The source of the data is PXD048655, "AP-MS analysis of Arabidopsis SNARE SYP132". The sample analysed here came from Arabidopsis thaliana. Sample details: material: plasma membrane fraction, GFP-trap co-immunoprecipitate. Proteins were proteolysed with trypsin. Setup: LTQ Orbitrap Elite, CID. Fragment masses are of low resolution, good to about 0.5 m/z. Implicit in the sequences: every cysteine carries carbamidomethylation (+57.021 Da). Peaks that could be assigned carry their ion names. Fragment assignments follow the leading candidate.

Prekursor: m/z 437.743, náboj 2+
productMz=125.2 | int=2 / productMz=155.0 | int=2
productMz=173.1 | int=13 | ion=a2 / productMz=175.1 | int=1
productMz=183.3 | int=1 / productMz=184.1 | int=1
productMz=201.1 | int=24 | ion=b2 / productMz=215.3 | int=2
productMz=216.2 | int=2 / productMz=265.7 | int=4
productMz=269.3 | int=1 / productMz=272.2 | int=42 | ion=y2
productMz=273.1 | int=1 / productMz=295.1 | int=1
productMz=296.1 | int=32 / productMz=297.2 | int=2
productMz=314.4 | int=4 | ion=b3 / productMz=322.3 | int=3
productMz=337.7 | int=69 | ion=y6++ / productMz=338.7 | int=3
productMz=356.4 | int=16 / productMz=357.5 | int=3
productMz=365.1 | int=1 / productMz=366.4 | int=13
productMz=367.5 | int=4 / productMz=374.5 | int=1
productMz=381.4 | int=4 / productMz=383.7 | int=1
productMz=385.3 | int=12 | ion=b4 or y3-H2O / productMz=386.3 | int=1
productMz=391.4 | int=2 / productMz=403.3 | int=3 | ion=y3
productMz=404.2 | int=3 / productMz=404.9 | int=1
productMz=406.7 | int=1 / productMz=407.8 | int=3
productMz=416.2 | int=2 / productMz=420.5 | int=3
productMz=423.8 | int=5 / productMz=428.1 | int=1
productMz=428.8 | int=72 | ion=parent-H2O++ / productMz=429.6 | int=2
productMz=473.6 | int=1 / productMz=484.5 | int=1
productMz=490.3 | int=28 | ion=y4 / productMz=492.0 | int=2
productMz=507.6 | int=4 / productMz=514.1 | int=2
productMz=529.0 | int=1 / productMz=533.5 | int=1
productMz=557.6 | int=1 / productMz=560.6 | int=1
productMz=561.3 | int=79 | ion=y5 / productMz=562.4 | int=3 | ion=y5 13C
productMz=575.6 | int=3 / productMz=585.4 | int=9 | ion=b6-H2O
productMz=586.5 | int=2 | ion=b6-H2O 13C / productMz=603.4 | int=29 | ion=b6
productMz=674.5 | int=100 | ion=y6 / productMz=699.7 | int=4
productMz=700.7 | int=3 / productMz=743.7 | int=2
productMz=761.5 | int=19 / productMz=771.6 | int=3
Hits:
1) SIIASMPR, 0.98
Elemental formula: C37H67N11O11S
Monoisotopic mass: 873.4742 Da
Explained intensity: 74%
Bond coverage: 5 of 7
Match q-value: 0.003
Neutral mass: 873.471 Da